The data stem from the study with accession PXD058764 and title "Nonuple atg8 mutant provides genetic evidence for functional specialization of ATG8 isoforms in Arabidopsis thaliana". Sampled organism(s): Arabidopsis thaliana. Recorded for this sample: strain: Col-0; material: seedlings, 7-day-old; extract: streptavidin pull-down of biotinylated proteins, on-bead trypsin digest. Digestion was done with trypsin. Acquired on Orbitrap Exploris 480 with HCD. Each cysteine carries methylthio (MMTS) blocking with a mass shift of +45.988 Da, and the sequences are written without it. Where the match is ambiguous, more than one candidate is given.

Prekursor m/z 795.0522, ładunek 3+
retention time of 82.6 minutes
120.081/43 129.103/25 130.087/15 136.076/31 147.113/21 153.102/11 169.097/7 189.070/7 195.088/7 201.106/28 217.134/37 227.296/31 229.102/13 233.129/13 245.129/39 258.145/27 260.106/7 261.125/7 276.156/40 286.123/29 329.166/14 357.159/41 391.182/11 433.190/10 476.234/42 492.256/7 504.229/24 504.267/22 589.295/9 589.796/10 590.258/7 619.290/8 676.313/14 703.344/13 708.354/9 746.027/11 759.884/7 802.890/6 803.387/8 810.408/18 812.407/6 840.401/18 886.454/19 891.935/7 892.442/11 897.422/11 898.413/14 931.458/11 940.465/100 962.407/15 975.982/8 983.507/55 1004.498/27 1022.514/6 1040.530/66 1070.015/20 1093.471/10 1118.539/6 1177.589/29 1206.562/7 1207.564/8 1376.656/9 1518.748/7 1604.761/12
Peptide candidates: {"FPMGAPYTGGNIHGPPLGDLDEK": 0.99}
Modifications: none; Formula: C107H159N27O33S; Theoretical neutral mass: 2382.1314 Da; Precursor mass error: +1.4 ppm; Intensity explained: 85%; Backbone bonds with an ion: 19 of 22; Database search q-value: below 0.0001; Order taken from the database: G9-N11, P16-L17
Matched peaks: 120.081 imm. F | 129.103 y1-H2O | 130.087 y1-NH3 | 136.076 imm. Y | 147.113 y1 | 169.097 internal AP | 189.070 internal MG | 195.088 internal HG | 201.106 internal PM-CO | 217.134 a2 | 229.102 internal PM | 233.129 internal PY-CO | 245.129 b2 | 258.145 y2-H2O | 260.106 internal MGA | 261.125 internal PY | 276.156 y2 | 286.123 internal PMG | 357.159 internal PMGA | 391.182 y3 | 433.190 b4 | 476.234 a5 | 492.256 y9²⁺ | 504.229 b5 | 504.267 y4 | 589.295 y11²⁺ | 589.796 y11²⁺ 13C | 590.258 internal PYTGGN | 619.290 y5 | 676.313 y6 | 746.027 y22³⁺ | 759.884 y15²⁺ | 810.408 y16²⁺ | 886.454 y8 | 891.935 y17²⁺ | 892.442 y17²⁺ 13C | 931.458 y18-H2O²⁺ | 940.465 y18²⁺ | 975.982 y19²⁺ | 983.507 y9 | 1004.498 y20²⁺ | 1022.514 y10-H2O | 1040.530 y10 | 1070.015 y21²⁺ | 1093.471 b11 | 1118.539 y22²⁺ | 1177.589 y11 | 1206.562 b12 | 1207.564 b12 13C | 1518.748 y15